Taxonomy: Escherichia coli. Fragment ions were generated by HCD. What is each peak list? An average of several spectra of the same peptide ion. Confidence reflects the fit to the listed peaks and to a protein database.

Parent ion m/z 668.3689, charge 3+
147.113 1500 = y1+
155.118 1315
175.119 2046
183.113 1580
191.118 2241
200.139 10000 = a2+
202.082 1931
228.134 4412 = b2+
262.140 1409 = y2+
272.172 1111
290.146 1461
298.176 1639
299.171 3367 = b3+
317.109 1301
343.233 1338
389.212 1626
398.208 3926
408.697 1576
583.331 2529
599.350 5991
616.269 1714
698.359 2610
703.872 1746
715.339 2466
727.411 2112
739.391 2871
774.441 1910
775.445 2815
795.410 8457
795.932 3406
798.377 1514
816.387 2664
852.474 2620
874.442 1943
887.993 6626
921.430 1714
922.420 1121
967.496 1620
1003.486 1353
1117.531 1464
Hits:
1. NIAIIAHVDHGK(+58.01)TTLVDK [low]